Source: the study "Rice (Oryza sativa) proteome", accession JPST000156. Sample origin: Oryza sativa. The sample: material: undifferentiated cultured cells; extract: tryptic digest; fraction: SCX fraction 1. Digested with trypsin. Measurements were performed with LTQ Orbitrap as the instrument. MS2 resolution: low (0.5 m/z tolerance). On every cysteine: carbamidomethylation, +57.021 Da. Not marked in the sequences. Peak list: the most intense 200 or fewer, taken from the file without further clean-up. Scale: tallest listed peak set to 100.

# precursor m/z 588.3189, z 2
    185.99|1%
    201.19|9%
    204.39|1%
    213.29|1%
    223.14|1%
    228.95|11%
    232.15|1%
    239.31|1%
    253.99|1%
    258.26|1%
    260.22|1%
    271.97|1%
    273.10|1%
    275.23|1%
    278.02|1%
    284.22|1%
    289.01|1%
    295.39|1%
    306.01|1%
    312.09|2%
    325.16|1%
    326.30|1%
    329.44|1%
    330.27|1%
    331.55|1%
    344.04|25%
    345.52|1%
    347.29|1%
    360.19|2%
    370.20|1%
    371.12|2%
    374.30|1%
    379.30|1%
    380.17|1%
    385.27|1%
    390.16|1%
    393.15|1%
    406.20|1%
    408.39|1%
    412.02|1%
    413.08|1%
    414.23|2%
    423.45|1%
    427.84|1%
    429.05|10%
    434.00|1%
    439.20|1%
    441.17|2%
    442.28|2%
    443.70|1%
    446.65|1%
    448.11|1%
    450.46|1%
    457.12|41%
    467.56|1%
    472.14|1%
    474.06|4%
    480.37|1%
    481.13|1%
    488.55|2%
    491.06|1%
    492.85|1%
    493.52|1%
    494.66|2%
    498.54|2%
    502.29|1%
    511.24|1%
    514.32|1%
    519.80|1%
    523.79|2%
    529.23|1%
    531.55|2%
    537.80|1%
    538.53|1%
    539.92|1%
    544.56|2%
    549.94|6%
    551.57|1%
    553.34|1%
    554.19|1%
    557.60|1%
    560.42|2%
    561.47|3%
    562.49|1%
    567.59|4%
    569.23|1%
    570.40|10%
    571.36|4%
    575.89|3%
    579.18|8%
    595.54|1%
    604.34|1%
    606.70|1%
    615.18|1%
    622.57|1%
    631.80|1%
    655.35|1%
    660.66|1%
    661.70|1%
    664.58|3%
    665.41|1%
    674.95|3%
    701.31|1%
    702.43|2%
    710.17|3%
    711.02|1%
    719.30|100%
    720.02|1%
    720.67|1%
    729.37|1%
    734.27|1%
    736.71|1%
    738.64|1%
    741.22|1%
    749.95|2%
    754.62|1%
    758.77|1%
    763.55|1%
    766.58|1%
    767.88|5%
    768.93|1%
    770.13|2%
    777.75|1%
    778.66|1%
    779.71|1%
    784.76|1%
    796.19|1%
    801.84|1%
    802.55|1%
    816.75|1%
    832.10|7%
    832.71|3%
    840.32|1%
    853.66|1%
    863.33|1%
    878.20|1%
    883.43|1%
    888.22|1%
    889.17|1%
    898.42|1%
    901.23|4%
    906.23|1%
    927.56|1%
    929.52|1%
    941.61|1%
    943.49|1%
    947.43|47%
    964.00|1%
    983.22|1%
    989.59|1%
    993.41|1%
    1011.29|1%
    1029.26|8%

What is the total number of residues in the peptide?
10 residues.

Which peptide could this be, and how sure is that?
1. DIDLPTFVQK: near certain

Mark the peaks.
a2 = 201.19 | b2 = 228.95 | b3 = 344.04 | a4 = 429.05 | b4 = 457.12 | y8++ = 474.06 | precursor-H2O++ = 579.18 | y6-NH3 = 702.43 | y6 = 719.30 | b8 = 901.23 | y8 = 947.43 | b9 = 1029.26

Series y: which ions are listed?
y6 and y8.

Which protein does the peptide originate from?
VPS37 C-terminal domain-containing protein (OSJNBa0095N06.12, Q75L67), residues 232 to 241; it is shared, with other genes numbering 4.

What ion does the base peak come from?
mz=719.30; ion=y6; description=the last 6 residues (PTFVQK), charge 1+